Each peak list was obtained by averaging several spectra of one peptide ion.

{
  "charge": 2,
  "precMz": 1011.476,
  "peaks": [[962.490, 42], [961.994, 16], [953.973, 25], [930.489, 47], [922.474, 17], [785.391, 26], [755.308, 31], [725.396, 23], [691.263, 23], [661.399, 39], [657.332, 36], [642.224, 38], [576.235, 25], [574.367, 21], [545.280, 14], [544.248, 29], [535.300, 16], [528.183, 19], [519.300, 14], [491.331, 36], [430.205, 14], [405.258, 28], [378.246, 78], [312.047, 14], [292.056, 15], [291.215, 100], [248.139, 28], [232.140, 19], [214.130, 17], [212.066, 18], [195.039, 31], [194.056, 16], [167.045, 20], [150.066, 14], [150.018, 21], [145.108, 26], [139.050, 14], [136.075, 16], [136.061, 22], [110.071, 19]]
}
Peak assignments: 291.215 [y1+]; 378.246 [y2+]; 962.490 [parent-H3PO4++]; 661.399 [y5-CH4SO+]; 642.224 [b4+]; 657.332 [b5-H3PO4+]; 491.331 [y3+]; 755.308 [b5+]; 544.248 [b4-H3PO4+]; 145.108 [whole tag]; 785.391 [b6-H3PO4+]; 725.396 [y5+]; 574.367 [y4-CH4SO+]; 232.140 [b1+]; 528.183 [b3+]; 430.205 [b3-H3PO4+]
Interpretation: [iTRAQ4plex]-SS[Phospho]ENIQSNNVSM[Oxidation]ISK[iTRAQ4plex], 0.65 / [iTRAQ4plex]-S[Phospho]SENIQSNNVSM[Oxidation]ISK[iTRAQ4plex], 0.35

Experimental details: The sample material stems from Plasmodium falciparum. Tandem mass spectra were obtained by HCD.